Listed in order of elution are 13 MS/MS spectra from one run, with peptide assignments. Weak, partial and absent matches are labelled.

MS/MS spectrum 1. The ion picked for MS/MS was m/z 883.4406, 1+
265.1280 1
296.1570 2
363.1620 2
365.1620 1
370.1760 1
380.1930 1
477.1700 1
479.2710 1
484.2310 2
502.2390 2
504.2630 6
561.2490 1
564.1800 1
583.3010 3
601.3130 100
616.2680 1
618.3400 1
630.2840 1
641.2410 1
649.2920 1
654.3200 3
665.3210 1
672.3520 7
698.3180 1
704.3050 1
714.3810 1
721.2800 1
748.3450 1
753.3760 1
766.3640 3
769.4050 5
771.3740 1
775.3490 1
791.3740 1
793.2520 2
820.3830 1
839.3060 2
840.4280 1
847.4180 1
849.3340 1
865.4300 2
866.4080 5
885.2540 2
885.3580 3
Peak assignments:
internal-PPT 296.1570
b4-NH3 363.1620
b4 380.1930
internal-PPTST 484.2310
y5 504.2630
y6-H2O 583.3010
y6 601.3130
b7 665.3210
y7 672.3520
b8 766.3640
y8 769.4050
parent-H2O 865.4300
Candidate: NPAPPTSTV (probable, 95%)

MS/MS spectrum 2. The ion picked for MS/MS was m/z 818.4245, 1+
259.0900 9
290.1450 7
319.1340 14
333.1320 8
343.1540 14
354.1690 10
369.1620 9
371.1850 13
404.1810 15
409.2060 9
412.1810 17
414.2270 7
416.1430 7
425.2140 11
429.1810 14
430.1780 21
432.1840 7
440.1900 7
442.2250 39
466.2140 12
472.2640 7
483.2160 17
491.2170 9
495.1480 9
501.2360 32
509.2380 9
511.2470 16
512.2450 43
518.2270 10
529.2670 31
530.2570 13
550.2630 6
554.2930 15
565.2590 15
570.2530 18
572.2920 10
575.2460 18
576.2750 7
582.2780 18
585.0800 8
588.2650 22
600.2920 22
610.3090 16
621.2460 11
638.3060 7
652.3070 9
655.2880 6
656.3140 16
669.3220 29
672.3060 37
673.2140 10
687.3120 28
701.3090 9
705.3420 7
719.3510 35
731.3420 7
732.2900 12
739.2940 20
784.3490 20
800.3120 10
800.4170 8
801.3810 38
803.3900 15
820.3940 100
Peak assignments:
internal-SSAS 333.1320
internal-PSSA 343.1540
b4 371.1850
a5 414.2270
b5 442.2250
b6-H2O 511.2470
b6 529.2670
a7 572.2920
b7-H2O 582.2780
b7 600.2920
b8-H2O 669.3220
b8 687.3120
y8 719.3510
parent-H2O 800.4170
parent-NH3 801.3810
Candidate: VPSSASASL (probable, 95%)

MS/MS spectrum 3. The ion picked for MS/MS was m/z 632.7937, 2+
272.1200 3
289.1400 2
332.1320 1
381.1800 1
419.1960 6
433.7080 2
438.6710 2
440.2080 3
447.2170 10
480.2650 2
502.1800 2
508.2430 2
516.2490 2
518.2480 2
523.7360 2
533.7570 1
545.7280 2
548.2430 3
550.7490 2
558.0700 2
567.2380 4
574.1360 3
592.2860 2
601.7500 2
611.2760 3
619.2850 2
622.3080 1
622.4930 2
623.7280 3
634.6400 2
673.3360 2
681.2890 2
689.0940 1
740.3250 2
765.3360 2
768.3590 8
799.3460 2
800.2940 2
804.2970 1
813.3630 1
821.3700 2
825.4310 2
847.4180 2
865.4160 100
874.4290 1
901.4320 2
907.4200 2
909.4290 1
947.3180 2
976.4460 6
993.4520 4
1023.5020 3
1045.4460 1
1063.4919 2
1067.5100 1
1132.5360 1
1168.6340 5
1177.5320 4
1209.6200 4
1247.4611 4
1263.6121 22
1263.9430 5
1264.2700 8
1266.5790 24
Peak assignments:
b3 272.1200
internal-PPSH 419.1960
y4 447.2170
internal-PPSHP 516.2490
y10-H2O^2+ 523.7360
y7 768.3590
y8-H2O 847.4180
y8 865.4160
y9-NH3 976.4460
y9 993.4520
Candidate: AEAQPPSHPPSF (likely, 65%); other (unlikely, 35%)

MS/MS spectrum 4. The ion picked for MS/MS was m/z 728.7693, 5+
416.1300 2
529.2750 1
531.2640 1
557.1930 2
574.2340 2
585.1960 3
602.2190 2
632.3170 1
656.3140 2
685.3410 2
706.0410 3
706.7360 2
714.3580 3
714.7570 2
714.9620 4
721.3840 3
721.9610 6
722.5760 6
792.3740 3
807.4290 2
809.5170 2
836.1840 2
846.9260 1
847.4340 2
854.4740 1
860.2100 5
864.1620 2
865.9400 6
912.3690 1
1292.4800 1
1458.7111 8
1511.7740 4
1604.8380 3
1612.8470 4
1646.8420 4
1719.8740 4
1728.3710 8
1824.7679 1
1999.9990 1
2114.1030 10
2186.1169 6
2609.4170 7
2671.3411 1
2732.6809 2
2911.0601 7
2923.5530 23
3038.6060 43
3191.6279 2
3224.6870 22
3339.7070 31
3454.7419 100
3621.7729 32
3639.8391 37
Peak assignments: -
Candidate: not identified

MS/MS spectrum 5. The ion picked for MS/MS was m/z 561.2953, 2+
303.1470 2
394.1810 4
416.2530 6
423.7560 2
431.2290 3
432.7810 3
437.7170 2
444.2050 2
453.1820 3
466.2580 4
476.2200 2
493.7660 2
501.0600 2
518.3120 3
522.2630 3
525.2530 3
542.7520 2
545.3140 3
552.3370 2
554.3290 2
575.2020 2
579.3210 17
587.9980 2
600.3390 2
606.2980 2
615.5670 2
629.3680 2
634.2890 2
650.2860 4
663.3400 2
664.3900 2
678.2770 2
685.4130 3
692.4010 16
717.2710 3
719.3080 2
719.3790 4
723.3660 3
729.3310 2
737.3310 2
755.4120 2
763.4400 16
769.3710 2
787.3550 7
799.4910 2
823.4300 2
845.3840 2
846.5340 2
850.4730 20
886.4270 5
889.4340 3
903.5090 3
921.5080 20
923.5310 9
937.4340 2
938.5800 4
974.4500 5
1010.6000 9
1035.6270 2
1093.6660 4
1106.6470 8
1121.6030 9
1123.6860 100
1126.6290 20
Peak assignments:
y4 416.2530
y5 579.3210
y6 692.4010
y7 763.4400
y8 850.4730
y9 921.5080
Candidate: AEASALYGRAL (confident, 98%)

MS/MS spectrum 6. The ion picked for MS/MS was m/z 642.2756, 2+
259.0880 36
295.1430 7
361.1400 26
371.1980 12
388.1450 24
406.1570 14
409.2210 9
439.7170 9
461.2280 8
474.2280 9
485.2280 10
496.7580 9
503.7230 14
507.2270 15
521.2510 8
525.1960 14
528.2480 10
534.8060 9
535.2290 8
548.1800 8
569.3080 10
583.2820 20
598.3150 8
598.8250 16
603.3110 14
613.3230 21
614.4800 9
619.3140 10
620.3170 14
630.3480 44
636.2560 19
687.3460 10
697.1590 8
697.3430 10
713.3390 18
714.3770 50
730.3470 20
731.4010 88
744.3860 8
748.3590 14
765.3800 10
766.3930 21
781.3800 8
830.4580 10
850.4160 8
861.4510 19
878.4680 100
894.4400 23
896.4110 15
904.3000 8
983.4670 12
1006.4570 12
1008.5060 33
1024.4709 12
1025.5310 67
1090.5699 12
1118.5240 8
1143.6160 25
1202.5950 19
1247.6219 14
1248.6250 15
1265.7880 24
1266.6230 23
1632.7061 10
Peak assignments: -
Candidate: unassigned

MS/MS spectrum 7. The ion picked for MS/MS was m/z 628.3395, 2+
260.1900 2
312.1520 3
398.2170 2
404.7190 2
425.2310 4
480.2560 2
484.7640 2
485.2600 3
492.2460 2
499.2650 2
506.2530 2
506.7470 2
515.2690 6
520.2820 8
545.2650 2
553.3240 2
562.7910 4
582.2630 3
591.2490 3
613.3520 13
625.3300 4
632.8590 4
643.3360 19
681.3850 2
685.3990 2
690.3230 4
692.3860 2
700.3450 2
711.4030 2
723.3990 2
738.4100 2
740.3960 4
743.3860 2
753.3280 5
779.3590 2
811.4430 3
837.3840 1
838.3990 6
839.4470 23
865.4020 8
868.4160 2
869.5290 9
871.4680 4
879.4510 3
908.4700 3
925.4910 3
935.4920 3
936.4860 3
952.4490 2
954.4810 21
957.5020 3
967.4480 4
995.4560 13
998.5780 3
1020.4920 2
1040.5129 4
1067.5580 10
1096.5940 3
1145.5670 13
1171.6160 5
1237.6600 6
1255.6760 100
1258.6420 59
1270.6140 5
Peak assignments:
internal-PVD 312.1520
internal-PVDL 425.2310
b4 515.2690
b10^2+ 562.7910
y6 613.3520
b5-H2O 625.3300
b5 643.3360
y7-H2O 723.3990
b6 740.3960
b7 839.4470
y8 869.5290
b8-H2O 936.4860
b8 954.4810
b9 1067.5580
parent 1255.6760
Candidate: [+42.0106]-SEKKQPVDLGL (probable, 95%)

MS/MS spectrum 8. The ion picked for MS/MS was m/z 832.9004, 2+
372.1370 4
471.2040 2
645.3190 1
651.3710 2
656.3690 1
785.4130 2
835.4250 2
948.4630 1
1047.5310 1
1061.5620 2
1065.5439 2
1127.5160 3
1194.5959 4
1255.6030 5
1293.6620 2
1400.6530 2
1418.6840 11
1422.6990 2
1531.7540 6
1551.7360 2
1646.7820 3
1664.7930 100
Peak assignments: -
Candidate: not identified

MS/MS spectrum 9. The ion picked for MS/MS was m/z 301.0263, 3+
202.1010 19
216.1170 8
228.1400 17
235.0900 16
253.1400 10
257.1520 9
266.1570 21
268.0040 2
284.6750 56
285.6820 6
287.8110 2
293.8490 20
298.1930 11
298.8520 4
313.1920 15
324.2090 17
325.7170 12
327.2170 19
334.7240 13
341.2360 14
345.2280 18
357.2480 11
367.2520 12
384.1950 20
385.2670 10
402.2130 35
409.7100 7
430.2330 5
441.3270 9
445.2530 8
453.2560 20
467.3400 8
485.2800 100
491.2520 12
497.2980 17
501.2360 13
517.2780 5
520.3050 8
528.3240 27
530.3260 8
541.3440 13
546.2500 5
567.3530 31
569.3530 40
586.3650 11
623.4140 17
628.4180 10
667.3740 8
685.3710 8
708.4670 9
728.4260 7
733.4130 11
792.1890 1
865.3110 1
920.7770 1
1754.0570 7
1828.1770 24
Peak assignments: -
Candidate: no peptide assigned

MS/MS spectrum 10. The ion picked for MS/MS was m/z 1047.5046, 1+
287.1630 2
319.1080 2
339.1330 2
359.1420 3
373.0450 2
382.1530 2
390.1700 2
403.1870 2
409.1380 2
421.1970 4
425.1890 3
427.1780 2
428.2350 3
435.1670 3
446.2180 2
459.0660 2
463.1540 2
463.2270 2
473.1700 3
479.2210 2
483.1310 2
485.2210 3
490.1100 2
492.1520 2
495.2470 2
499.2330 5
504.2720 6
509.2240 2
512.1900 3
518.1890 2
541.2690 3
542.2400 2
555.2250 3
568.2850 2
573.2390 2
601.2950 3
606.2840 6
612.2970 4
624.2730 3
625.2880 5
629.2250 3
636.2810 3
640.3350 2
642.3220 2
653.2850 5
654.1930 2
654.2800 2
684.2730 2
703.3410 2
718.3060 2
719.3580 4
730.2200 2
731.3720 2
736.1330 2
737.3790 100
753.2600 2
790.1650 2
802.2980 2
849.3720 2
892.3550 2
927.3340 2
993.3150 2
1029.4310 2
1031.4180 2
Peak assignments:
y3 382.1530
y4-H2O 463.2270
y6-H2O 719.3580
b6 737.3790
Candidate: YFQKVAEY (possible, 45%); other (possible, 55%)

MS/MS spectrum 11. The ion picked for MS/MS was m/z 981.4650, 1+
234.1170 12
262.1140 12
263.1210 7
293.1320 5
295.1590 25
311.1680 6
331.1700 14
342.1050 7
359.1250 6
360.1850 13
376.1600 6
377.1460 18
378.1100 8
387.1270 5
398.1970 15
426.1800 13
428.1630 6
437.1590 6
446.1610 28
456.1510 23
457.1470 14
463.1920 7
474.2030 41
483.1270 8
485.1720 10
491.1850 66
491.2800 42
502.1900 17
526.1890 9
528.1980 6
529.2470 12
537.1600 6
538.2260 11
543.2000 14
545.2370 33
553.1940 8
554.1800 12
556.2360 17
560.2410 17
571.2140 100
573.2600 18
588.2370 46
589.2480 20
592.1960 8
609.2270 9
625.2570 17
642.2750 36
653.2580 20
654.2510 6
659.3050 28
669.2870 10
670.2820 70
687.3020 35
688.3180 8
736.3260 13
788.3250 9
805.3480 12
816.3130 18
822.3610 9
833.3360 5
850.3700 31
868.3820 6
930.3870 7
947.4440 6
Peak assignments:
a2 234.1170
b2 262.1140
y2 295.1590
internal-NPV 311.1680
internal-PVY 360.1850
b3 377.1460
a4 463.1920
b4 491.1850
y4 491.2800
a5 560.2410
b5-NH3 571.2140
b5 588.2370
b5 isotope 589.2480
a6 659.3050
b6-H2O 669.2870
b6-NH3 670.2820
b6 687.3020
a7 822.3610
b7-NH3 833.3360
b7 850.3700
Candidate: NFDNPVYL (probable, 95%)

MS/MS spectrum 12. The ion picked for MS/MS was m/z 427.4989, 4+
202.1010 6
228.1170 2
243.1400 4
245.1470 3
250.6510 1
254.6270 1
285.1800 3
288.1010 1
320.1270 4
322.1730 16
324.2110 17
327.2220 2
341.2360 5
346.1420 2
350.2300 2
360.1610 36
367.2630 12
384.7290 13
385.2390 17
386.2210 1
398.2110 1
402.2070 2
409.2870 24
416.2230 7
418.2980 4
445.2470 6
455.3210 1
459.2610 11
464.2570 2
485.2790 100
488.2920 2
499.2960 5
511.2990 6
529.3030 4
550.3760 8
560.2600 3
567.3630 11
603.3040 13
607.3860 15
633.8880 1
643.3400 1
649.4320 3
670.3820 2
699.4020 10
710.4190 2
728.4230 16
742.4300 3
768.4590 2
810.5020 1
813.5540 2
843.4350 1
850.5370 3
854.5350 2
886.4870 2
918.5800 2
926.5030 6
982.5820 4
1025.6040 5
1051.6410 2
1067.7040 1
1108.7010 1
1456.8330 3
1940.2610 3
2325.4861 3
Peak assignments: -
Candidate: unassigned

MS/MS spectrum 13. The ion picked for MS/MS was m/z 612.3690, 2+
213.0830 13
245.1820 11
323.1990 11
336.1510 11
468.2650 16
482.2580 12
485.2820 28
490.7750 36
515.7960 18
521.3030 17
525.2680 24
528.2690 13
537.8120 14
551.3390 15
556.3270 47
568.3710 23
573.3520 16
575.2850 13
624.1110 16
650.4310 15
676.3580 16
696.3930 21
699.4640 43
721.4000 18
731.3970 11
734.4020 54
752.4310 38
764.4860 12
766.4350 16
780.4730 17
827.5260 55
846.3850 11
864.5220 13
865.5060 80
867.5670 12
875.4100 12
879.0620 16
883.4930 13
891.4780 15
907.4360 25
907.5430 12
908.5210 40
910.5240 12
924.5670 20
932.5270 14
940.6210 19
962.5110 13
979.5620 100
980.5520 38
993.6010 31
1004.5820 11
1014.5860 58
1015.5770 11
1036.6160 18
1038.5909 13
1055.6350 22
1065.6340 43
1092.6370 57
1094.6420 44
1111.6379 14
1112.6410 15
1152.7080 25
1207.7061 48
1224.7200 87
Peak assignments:
y2 245.1820
b5 525.2680
b10-H2O^2+ 537.8120
y6 699.4640
b7-H2O 734.4020
b7 752.4310
y7 827.5260
b8 865.5060
y8 940.6210
b9-NH3 962.5110
b9 979.5620
b9 isotope 980.5520
y9-NH3 1038.5909
y9 1055.6350
b10 1092.6370
y10 1152.7080
Candidate: APDLQKVLNIL (confident, 99%)

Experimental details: Sample origin: Homo sapiens. Pleural effusion cells lysed; HLA class I complexes immunoprecipitated with W6/32 on Protein A resin, eluted with 10% acetic acid, filtered through a 5 kDa cutoff; Evosep One Whisper 20 SPD, timsTOF Pro 2 DDA with iRT peptides. The sample: material: pleural effusion cells; clinical group: epithelioid malignant pleural mesothelioma; extract: HLA class I peptides (W6/32 immunoprecipitation). The peptides were analyzed without enzymatic digestion. These spectra were measured on Bruker Daltonics timsTOF series.